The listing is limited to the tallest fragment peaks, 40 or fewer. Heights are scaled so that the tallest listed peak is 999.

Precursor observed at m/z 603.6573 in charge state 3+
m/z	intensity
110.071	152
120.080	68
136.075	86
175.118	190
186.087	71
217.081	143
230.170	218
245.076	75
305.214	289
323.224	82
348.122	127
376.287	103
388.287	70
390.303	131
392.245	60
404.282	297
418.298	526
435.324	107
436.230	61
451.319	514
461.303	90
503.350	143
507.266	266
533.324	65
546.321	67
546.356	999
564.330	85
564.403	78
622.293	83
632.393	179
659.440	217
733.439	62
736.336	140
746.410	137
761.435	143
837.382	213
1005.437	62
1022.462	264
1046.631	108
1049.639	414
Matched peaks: y1 175.12, y3 436.23, y4 507.27, y5 622.29, y6 736.34, y7 837.38, y9 1022.46, b1 418.30, b2 546.36, b3 659.44, y9-NH3 1005.44, a1 390.30, int. QG 186.09, imm F 120.08, whole tag 305.21
Peptide: [+304.2071]-LQIQGQTNDANFR
Confidence: very high, 99%
Modifications: a TMTpro tag on the N-terminus; Molecular formula: C71[13C]7H126N22[15N]2O25; Calculated mass: 1807.9501 Da; Share of listed intensity explained: 50%; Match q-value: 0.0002; Species: Mus musculus; Order not shown by the fragments: G5-Q6, N11-F12

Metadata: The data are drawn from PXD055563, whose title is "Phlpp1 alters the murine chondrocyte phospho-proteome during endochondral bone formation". Material from Mus musculus was analysed. Experimental condition: material: chondrocytes; extract: total protein (unenriched); fraction: 04. Digested with trypsin. The mass spectrometer was Orbitrap Fusion Lumos.